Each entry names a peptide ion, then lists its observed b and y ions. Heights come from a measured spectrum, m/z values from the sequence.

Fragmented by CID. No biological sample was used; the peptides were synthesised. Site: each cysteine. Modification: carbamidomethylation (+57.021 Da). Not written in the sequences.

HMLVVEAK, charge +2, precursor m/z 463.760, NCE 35
[147.113 6] (y1)
[218.150 53] (y2)
[223.634 1] (y4 2+)
[241.133 7] (b4 2+)
[269.107 59] (b2)
[273.168 1] (y5 2+)
[290.667 1] (b5 2+)
[347.193 9] (y3)
[355.189 2] (b6 2+)
[382.191 9] (b3)
[395.231 1] (y7 2+)
[446.261 26] (y4)
[481.259 13] (b4)
[545.329 18] (y5)
[580.328 10] (b5)
[658.413 100] (y6)
[709.370 96] (b6)
[780.407 18] (b7)
[789.454 50] (y7)

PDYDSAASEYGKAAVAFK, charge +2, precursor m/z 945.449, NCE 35
[294.181 4] (y2)
[365.218 9] (y3)
[376.150 4] (b3)
[464.287 8] (y4)
[477.774 1] (y9 2+)
[491.177 19] (b4)
[535.324 6] (y5)
[542.295 6] (y10 2+)
[578.209 8] (b5)
[606.361 9] (y6)
[621.330 5] (y12 2+)
[649.246 8] (b6)
[656.848 5] (y13 2+)
[678.291 3] (b13 2+)
[700.364 14] (y14 2+)
[713.810 2] (b14 2+)
[720.284 8] (b7)
[734.456 8] (y7)
[757.878 7] (y15 2+)
[763.344 6] (b15 2+)
[791.477 16] (y8)
[798.862 13] (b16 2+)
[807.316 15] (b8)
[839.410 49] (y16 2+)
[872.397 9] (b17 2+)
[896.923 13] (y17 2+)
[936.358 100] (b9)
[954.541 12] (y9)
[1083.583 14] (y10)
[1099.422 7] (b10)
[1156.443 4] (b11)
[1170.615 38] (y11)
[1241.652 27] (y12)
[1284.538 5] (b12)
[1312.690 8] (y13)
[1355.575 6] (b13)
[1399.722 14] (y14)
[1426.612 5] (b14)
[1514.749 3] (y15)
[1525.681 12] (b15)
[1596.718 5] (b16)
[1677.812 1] (y16)
[1743.786 3] (b17)

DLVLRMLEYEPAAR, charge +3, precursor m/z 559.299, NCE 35
[175.119 1] (y1)
[207.627 7] (y4 2+)
[229.118 13] (b2)
[246.156 1] (y2)
[272.148 1] (y5 2+)
[299.190 1] (b5 2+)
[317.193 3] (y3)
[328.187 10] (b3)
[353.680 14] (y6 2+)
[364.710 1] (b6 2+)
[414.246 85] (y4)
[418.201 3] (y7 2+)
[421.252 10] (b7 2+)
[441.271 3] (b4)
[474.743 3] (y8 2+)
[485.773 24] (b8 2+)
[540.263 9] (y9 2+)
[543.289 16] (y5)
[567.305 10] (b9 2+)
[597.372 2] (b5)
[618.314 16] (y10 2+)
[631.826 100] (b10 2+)
[674.856 61] (y11 2+)
[680.352 1] (b11 2+)
[706.352 17] (y6)
[715.871 4] (b12 2+)
[724.390 75] (y12 2+)
[728.412 4] (b6)
[751.390 2] (b13 2+)
[780.932 1] (y13 2+)
[835.394 13] (y7)
[841.496 9] (b7)
[948.479 1] (y8)
[970.539 16] (b8)
[1133.602 2] (b9)
[1262.645 3] (b10)

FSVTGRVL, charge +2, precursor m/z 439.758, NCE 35
[132.102 2] (y1)
[231.170 3] (y2)
[235.108 40] (b2)
[273.174 1] (y5 2+)
[322.708 21] (y6 2+)
[324.677 1] (b6 2+)
[334.176 7] (b3)
[366.224 1] (y7 2+)
[374.211 14] (b7 2+)
[387.271 2] (y3)
[435.224 1] (b4)
[444.293 14] (y4)
[492.245 1] (b5)
[545.341 100] (y5)
[644.409 83] (y6)
[648.346 3] (b6)
[731.441 11] (y7)
[747.415 9] (b7)

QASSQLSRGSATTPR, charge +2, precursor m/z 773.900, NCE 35
[272.172 16] (y2)
[287.135 4] (b3)
[345.182 5] (y7 2+)
[373.219 16] (y3)
[374.167 9] (b4)
[423.233 5] (y8 2+)
[458.236 5] (b9 2+)
[474.267 14] (y4)
[502.226 10] (b5)
[523.291 6] (y10 2+)
[537.270 12] (b11 2+)
[545.304 16] (y5)
[587.320 21] (y11 2+)
[587.794 21] (b12 2+)
[615.310 7] (b6)
[630.836 20] (y12 2+)
[632.336 50] (y6)
[638.318 1] (b13 2+)
[674.352 36] (y13 2+)
[689.358 58] (y7)
[702.342 15] (b7)
[845.459 8] (y8)
[858.443 17] (b8)
[915.464 100] (b9)
[932.491 2] (y9)
[1002.496 8] (b10)
[1045.575 10] (y10)
[1073.533 14] (b11)
[1173.633 1] (y11)
[1174.581 20] (b12)
[1260.666 3] (y12)
[1275.629 36] (b13)
[1347.698 2] (y13)
[1372.682 17] (b14)
[1418.735 1] (y14)

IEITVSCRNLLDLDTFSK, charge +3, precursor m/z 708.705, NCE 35
[234.145 1] (y2)
[243.134 10] (b2)
[299.148 1] (y5 2+)
[356.218 3] (b3)
[381.213 1] (y3)
[413.203 1] (y7 2+)
[457.266 3] (b4)
[469.745 1] (y8 2+)
[480.253 1] (b8 2+)
[482.261 3] (y4)
[526.287 1] (y9 2+)
[537.274 6] (b9 2+)
[556.334 3] (b5)
[583.309 1] (y10 2+)
[593.816 22] (b10 2+)
[597.288 4] (y5)
[643.366 3] (b6)
[650.358 12] (b11 2+)
[661.359 3] (y11 2+)
[710.372 1] (y6)
[741.375 7] (y12 2+)
[764.414 2] (b13 2+)
[784.891 40] (y13 2+)
[803.397 1] (b7)
[821.927 2] (b14 2+)
[825.399 23] (y7)
[834.425 19] (y14 2+)
[872.451 1] (b15 2+)
[884.949 47] (y15 2+)
[938.483 14] (y8)
[941.491 100] (y16 2+)
[945.985 2] (b16 2+)
[959.498 1] (b8)
[1051.567 1] (y9)
[1073.541 1] (b9)
[1165.610 1] (y10)
[1186.625 2] (b10)
[1299.709 1] (b11)
[1414.736 1] (b12)

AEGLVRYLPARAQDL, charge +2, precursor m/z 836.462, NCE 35
[247.129 1] (y2)
[258.108 1] (b3)
[371.193 1] (b4)
[375.187 1] (y3)
[395.216 1] (b7 2+)
[442.253 1] (y8 2+)
[446.225 1] (y4)
[451.758 1] (b8 2+)
[470.261 1] (b5)
[500.285 1] (b9 2+)
[602.326 2] (y5)
[613.854 8] (b11 2+)
[626.362 6] (b6)
[649.372 2] (b12 2+)
[651.370 1] (y11 2+)
[673.363 1] (y6)
[707.912 2] (y12 2+)
[713.402 9] (b13 2+)
[736.423 64] (y13 2+)
[770.915 100] (b14 2+)
[789.425 3] (b7)
[800.944 1] (y14 2+)
[883.500 5] (y8)
[902.509 15] (b8)
[999.562 1] (b9)
[1046.563 9] (y9)
[1070.599 5] (b10)
[1202.664 1] (y10)
[1226.700 1] (b11)
[1297.738 1] (b12)
[1471.838 1] (y13)

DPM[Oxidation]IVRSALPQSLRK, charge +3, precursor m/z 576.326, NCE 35
[213.087 1] (b2)
[252.169 1] (y4 2+)
[303.214 1] (y2)
[316.198 1] (y5 2+)
[360.122 4] (b3)
[364.692 77] (b6 2+)
[364.724 77] (y6 2+)
[408.208 7] (b7 2+)
[416.298 3] (y3)
[421.266 14] (y7 2+)
[443.726 17] (b8 2+)
[473.206 6] (b4)
[500.268 30] (b9 2+)
[500.301 30] (y9 2+)
[503.330 17] (y4)
[548.795 15] (b10 2+)
[578.352 1] (y10 2+)
[612.824 1] (b11 2+)
[627.886 19] (y11 2+)
[631.389 13] (y5)
[656.340 2] (b12 2+)
[684.428 16] (y12 2+)
[712.882 2] (b13 2+)
[728.376 100] (b6)
[728.441 100] (y6)
[757.945 13] (y13 2+)
[790.932 7] (b14 2+)
[806.472 1] (y14 2+)
[815.408 2] (b7)
[841.525 7] (y7)
[886.445 27] (b8)
[912.562 1] (y8)
[999.529 31] (b9)
[999.595 31] (y9)
[1096.582 1] (b10)
[1155.696 1] (y10)
[1224.641 1] (b11)
[1254.764 1] (y11)

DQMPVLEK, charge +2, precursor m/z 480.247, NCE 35
[147.113 3] (y1)
[244.093 66] (b2)
[276.155 5] (y2)
[293.184 1] (y5 2+)
[375.133 25] (b3)
[389.239 10] (y3)
[422.733 4] (y7 2+)
[472.186 43] (b4)
[488.308 2] (y4)
[571.254 3] (b5)
[585.361 96] (y5)
[684.339 5] (b6)
[716.401 100] (y6)
[813.381 6] (b7)
[844.460 1] (y7)

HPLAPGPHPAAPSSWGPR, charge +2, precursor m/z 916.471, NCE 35
[272.172 1] (y2)
[329.193 1] (y3)
[348.203 1] (b3)
[419.240 7] (b4)
[488.262 1] (b10 2+)
[513.262 1] (y10 2+)
[515.273 1] (y4)
[516.293 1] (b5)
[573.314 3] (b6)
[581.791 1] (y11 2+)
[602.305 1] (y5)
[630.318 2] (y12 2+)
[658.828 6] (y13 2+)
[659.339 6] (b14 2+)
[670.367 2] (b7)
[689.337 1] (y6)
[707.355 60] (y14 2+)
[742.873 76] (y15 2+)
[752.378 1] (b15 2+)
[780.889 1] (b16 2+)
[786.389 9] (y7)
[799.415 100] (y16 2+)
[807.426 4] (b8)
[829.415 1] (b17 2+)
[847.942 67] (y17 2+)
[857.426 3] (y8)
[904.479 1] (b9)
[928.464 1] (y9)
[975.516 1] (b10)
[1025.516 27] (y10)
[1046.553 4] (b11)
[1143.606 1] (b12)
[1162.575 1] (y11)
[1230.638 1] (b13)
[1259.628 5] (y12)
[1316.649 4] (y13)
[1317.670 2] (b14)
[1413.702 41] (y14)
[1484.739 32] (y15)
[1503.749 1] (b15)
[1560.771 1] (b16)
[1597.823 9] (y16)
[1657.823 1] (b17)
[1694.876 1] (y17)

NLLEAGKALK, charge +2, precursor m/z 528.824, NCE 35
[228.134 23] (b2)
[260.197 3] (y2)
[294.197 1] (y6 2+)
[331.234 8] (y3)
[341.218 34] (b3)
[358.719 1] (y7 2+)
[363.711 1] (b7 2+)
[399.229 1] (b8 2+)
[415.261 35] (y8 2+)
[455.771 1] (b9 2+)
[459.329 3] (y4)
[470.261 8] (b4)
[471.803 14] (y9 2+)
[516.350 20] (y5)
[541.298 3] (b5)
[587.388 40] (y6)
[598.320 2] (b6)
[716.430 84] (y7)
[726.414 3] (b7)
[797.452 7] (b8)
[829.514 100] (y8)
[910.536 16] (b9)
[942.598 1] (y9)

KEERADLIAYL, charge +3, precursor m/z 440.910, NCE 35
[132.102 80] (y1)
[194.097 1] (b3 2+)
[258.145 1] (b2)
[272.148 1] (b4 2+)
[295.165 100] (y2)
[307.666 1] (b5 2+)
[365.180 1] (b6 2+)
[366.202 16] (y3)
[467.771 1] (y8 2+)
[532.293 2] (y9 2+)
[543.289 3] (b4)
[614.326 1] (b5)
[707.397 1] (y6)
[729.353 1] (b6)
[778.435 1] (y7)
[842.437 1] (b7)
[955.521 1] (b8)
[1026.558 2] (b9)
[1063.578 1] (y9)